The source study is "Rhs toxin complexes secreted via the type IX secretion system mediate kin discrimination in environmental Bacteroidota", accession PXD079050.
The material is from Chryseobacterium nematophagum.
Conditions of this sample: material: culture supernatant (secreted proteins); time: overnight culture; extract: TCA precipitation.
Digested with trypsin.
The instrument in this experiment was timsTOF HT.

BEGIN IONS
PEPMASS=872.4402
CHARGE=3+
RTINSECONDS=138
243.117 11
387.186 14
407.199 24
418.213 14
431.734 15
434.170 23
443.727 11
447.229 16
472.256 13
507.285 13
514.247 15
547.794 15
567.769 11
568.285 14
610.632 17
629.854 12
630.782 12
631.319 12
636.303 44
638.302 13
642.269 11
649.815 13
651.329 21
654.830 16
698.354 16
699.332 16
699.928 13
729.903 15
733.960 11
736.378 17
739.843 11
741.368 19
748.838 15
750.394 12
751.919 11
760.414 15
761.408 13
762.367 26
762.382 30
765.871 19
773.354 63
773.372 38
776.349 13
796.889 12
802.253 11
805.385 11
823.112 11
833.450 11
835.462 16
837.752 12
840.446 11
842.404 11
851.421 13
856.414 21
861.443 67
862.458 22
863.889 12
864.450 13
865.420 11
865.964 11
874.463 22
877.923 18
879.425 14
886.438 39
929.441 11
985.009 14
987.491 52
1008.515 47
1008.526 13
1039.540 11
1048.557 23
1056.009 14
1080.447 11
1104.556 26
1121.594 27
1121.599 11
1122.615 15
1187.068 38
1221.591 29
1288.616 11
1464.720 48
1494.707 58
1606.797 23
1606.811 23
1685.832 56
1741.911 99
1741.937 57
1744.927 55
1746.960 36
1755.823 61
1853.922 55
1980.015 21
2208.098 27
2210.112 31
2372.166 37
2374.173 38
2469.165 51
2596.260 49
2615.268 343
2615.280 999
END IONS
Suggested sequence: DKYNQLVFLADSSFTIHMTQEK (confident)
Chemical formula: C117H179N29O37S | Calculated mass: 2614.2737 Da | Precursor mass error: +9.6 ppm | Matched intensity: 50% | Bond coverage: 14 of 21 | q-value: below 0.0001
Fragment annotation:
y6^2	387.19
b3	407.20
y7^2	443.73
y5	636.30
b13^2	741.37
b6	762.38
y6	773.35
a7	833.45
b15-H2O^2	856.41
b7	861.44
b15^2	865.42
y15^2	877.92
y7	886.44
y8	987.49
b8	1008.52
b18^2	1056.01
b9-NH3	1104.56
b9	1121.60
y10	1221.59
b13-NH3	1464.72
y13	1494.71
y16	1853.92
b17	1980.02
y20	2372.17
b21	2469.17
precursor	2615.28